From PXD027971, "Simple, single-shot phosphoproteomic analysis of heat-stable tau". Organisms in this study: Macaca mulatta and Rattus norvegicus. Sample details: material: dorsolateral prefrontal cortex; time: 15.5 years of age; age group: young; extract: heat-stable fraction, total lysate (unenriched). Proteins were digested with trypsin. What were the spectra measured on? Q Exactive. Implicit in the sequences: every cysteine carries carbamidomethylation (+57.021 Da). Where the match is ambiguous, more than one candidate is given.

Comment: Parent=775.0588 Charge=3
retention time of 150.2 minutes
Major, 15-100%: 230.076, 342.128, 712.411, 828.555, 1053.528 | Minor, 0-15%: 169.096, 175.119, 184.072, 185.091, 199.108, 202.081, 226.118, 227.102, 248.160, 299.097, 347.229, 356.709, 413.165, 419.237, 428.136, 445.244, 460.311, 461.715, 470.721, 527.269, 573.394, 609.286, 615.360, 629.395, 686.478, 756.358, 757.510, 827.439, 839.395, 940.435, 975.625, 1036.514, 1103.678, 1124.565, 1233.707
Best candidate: GAPAEDPVFTTLAPEDPPVPFR - 90%
Modifications: none
Molecular formula: C107H159N25O33
Mass error: +0.6 ppm
Share of listed intensity explained: 62%
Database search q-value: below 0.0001
Protein: CS025 protein (C19orf25, H9FQC3)
Organism: Macaca mulatta
Peak assignments:
m/z 169.096: int(AP)
m/z 175.119: y1
m/z 199.108: int(PE-CO)
m/z 226.118: b3
m/z 227.102: int(PE)
m/z 342.128: int(EDP)
m/z 356.709: y6^2
m/z 413.165: int(PAED)
m/z 419.237: y3
m/z 445.244: int(PVFT)
m/z 527.269: y9^2
m/z 609.286: int(PAEDPV)
m/z 615.360: y5
m/z 712.411: y6
m/z 827.439: y7
m/z 1036.514: y9-NH3
m/z 1053.528: y9
m/z 1124.565: y10